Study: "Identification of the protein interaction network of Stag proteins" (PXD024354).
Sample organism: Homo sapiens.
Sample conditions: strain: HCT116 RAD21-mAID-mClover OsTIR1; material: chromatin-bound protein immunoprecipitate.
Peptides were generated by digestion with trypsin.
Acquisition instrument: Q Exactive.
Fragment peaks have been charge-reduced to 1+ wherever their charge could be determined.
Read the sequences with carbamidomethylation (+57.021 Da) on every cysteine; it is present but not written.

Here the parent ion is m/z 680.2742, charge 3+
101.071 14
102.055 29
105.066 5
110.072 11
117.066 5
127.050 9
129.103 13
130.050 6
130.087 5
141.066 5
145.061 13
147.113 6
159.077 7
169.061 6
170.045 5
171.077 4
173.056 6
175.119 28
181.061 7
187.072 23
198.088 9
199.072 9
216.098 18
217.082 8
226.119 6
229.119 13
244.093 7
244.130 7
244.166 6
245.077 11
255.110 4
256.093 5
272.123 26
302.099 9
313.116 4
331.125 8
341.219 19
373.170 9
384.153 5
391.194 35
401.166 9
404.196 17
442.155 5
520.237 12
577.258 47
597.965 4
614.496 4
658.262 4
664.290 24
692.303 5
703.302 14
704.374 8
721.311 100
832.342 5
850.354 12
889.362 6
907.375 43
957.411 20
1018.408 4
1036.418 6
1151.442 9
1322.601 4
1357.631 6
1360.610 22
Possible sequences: {"GDVEGSQSQDEGEGSGESER": 0.99}
Mods: none | Formula: C76H119N25O41 | Calculated monoisotopic mass: 2037.7995 Da | Bonds covered: 13 of 19 | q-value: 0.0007 | Protein: Structural maintenance of chromosomes protein 3 (SMC3, Q9UQE7) | Position in protein: 1060-1079 | Observed mass: 2037.801 Da | Stretches of unproven order: G1-D2, G5-Q9, S18-E19
Peaks accounted for: 101.07 -> Q immonium | 102.06 -> E immonium | 145.06 -> a2 | 159.08 -> int. EG-CO | 169.06 -> int. EG-H2O | 173.06 -> b2 | 175.12 -> y1 | 187.07 -> int. EG | 198.09 -> int. SQ-H2O | 199.07 -> int. ES-H2O | 216.10 -> int. SQ | 217.08 -> int. ES | 229.12 -> int. VE | 244.09 -> int. QD | 244.13 -> a3 | 245.08 -> int. DE | 272.12 -> b3 | 302.10 -> int. DEG | 313.12 -> int. SQD-H2O | 331.13 -> int. SQD | 373.17 -> a4 | 391.19 -> y3 | 401.17 -> b4 | 520.24 -> y4 | 577.26 -> y5 | 664.29 -> y6 | 703.30 -> y7-H2O | 721.31 -> y7 | 832.34 -> y8-H2O | 850.35 -> y8 | 889.36 -> y9-H2O | 907.38 -> y9 | 1018.41 -> y10-H2O | 1036.42 -> y10 | 1151.44 -> y11